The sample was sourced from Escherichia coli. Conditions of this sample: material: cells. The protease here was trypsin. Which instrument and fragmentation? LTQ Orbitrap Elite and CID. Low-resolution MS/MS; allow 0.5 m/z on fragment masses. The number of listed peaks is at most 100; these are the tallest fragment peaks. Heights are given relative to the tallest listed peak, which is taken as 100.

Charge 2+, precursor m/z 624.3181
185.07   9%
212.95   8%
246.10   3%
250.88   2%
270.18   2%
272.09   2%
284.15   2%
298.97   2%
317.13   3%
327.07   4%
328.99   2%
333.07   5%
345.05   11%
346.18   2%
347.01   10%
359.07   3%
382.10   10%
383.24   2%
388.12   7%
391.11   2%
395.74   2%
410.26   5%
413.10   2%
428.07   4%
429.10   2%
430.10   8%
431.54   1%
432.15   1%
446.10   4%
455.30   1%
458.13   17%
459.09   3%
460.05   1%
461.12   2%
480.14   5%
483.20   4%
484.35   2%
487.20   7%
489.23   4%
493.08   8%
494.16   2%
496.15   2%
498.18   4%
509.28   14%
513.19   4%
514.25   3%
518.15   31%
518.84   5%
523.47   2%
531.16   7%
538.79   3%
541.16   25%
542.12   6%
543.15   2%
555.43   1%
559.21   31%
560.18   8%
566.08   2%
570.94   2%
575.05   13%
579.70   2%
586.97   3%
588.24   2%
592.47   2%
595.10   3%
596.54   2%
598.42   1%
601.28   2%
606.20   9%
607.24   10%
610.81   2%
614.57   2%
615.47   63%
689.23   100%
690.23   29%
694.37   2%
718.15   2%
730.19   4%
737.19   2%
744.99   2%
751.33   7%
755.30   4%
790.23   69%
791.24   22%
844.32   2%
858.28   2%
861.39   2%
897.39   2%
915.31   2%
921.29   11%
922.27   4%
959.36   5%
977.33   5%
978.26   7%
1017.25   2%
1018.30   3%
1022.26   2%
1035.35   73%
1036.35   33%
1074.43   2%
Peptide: VIGGMTPVC(cam)SAR
Confidence in the match: near certain
Modifications: carbamidomethylation on C9 | Molecular formula: C51H90N16O16S2 | Precursor mass error: +4.4 ppm | Bond coverage: 8 of 11 | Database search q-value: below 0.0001 | From protein: UDP-N-acetyl-D-mannosamine dehydrogenase (wecC, P67066) | Position in protein: 176-187 | Taxon: Escherichia coli
Ion assignments: 185.07 -> a2, 212.95 -> b2, 246.10 -> y2, 270.18 -> b3, 327.07 -> b4, 333.07 -> y3, 345.05 -> y6^2, 430.10 -> a5, 458.13 -> b5, 459.09 -> b5 iso1, 493.08 -> y4, 494.16 -> y4 iso1, 509.28 -> y10-H2O^2, 518.15 -> y10^2, 531.16 -> a6, 541.16 -> b6-H2O, 542.12 -> b6-H2O iso1, 559.21 -> b6, 560.18 -> b6 iso1, 575.05 -> y5-NH3 or y11^2, 615.47 -> prec-H2O^2, 689.23 -> y6, 690.23 -> y6 iso1, 737.19 -> b8-H2O, 755.30 -> b8, 790.23 -> y7, 791.24 -> y7 iso1, 915.31 -> b9, 921.29 -> y8, 922.27 -> y8 iso1, 978.26 -> y9, 1017.25 -> y10-H2O, 1018.30 -> y10-NH3, 1035.35 -> y10, 1036.35 -> y10 iso1